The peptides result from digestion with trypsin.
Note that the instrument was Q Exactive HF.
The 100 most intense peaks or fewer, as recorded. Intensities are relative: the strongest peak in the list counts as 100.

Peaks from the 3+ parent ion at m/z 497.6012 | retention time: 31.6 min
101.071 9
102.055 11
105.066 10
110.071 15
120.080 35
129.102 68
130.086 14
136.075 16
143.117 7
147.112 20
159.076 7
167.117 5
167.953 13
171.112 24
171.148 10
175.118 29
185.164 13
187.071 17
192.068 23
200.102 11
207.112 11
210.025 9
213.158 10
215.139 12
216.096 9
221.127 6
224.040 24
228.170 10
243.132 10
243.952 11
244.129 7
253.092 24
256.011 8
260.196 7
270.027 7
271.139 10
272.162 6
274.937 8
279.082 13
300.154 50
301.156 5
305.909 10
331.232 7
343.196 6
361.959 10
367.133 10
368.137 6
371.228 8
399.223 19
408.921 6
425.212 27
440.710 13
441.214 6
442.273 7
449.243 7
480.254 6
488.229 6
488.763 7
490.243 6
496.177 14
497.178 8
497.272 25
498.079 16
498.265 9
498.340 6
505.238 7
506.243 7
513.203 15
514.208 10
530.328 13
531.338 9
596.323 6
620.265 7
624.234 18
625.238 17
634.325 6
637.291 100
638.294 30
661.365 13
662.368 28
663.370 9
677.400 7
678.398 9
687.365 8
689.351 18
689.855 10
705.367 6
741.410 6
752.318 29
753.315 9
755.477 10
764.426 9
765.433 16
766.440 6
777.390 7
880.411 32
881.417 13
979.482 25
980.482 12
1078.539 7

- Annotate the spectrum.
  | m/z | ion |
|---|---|
| 102.055 | Imm-E |
| 136.075 | Imm-Y |
| 143.117 | a(2) |
| 171.112 | b(2) |
| 175.118 | y(1) |
| 272.162 | a(3) |
| 300.154 | b(3) |
| 301.156 | b(3) isotope |
| 343.196 | internal VKD |
| 399.223 | internal GELV |
| 425.212 | y(3) |
| 440.710 | y(7)++ |
| 441.214 | y(7)++ isotope |
| 490.243 | y(8)++ |
| 596.323 | y(10)++ |
| 620.265 | y(5)-NH3 |
| 637.291 | y(5) |
| 638.294 | y(5) isotope |
| 689.351 | y(12)++ |
| 689.855 | y(12)++ isotope |
| 752.318 | y(6) |
| 753.315 | y(6) isotope |
| 880.411 | y(7) |
| 881.417 | y(7) isotope |
| 979.482 | y(8) |
| 980.482 | y(8) isotope |
| 1078.539 | y(9) |

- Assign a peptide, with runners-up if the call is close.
  IGELVVKDPDSYR
Match confidence: near certain, 99%
Also possible: -

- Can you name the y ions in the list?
  y1, y3, y5, y6, y7, y8, y9, y10 and y12.